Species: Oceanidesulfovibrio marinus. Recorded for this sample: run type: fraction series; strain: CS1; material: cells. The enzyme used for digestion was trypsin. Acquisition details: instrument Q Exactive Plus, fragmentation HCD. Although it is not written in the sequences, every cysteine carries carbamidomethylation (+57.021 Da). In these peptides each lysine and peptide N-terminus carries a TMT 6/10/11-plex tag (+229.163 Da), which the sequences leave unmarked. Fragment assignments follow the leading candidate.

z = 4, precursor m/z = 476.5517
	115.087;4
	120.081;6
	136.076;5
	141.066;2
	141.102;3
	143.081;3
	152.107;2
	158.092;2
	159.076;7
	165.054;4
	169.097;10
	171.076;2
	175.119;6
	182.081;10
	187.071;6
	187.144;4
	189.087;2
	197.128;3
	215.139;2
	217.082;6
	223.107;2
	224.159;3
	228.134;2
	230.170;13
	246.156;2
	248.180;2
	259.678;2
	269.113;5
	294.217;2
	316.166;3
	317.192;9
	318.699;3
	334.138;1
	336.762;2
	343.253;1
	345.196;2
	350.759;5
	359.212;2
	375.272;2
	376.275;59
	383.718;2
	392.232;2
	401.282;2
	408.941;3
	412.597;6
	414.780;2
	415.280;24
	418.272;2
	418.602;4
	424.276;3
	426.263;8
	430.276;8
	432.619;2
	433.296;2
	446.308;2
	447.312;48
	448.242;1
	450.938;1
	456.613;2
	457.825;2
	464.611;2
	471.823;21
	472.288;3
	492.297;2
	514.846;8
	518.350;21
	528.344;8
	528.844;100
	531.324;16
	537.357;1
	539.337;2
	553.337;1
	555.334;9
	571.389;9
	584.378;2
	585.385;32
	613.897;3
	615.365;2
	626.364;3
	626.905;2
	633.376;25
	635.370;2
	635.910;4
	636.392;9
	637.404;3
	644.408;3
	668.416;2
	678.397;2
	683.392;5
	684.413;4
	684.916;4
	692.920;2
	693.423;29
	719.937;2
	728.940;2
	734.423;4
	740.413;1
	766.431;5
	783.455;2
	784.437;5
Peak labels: 376.28 -> y1 +K, 447.31 -> y2 +A, 224.16 -> y2²⁺, 518.35 -> y3 +A, 259.68 -> y3²⁺, 633.38 -> y4 +D, 317.19 -> y4²⁺, 734.42 -> y5 +T, 294.22 -> b1²⁺ +K, 350.76 -> b2²⁺ +I, 415.28 -> b3²⁺ +E, 471.82 -> b4²⁺ +L, 528.84 -> b5²⁺ +N, 585.39 -> b6²⁺ +L, 635.91 -> b7²⁺ +T, 693.42 -> b8²⁺ +D, 728.94 -> b9²⁺ +A, 615.37 -> y4-H2O, 626.91 -> b7-H2O²⁺, 684.41 -> b8-H2O²⁺, 684.92 -> b8-NH3²⁺, 719.94 -> b9-H2O²⁺, 115.09 -> AA-CO internal, 143.08 -> AA internal, 159.08 -> DA-CO internal, 187.07 -> DA internal, 187.14 -> LT-CO internal, 189.09 -> TD-CO internal, 197.13 -> LT-H2O internal, 215.14 -> LT internal, 217.08 -> TD internal, 228.13 -> LN internal, 230.17 -> whole tag
Putative IDs:
- KIELNLTDAAK: 0.99
Molecular formula: C77[13C]12H154N17[15N]3O24
Calculated monoisotopic mass: 1902.1758 Da
Error: +1.0 ppm
Explained intensity: 65%
Bonds covered: 10 of 10
Protein: Chaperone protein ClpB (clpB, A0ABX6NDD3)
Protein's organism: Oceanidesulfovibrio marinus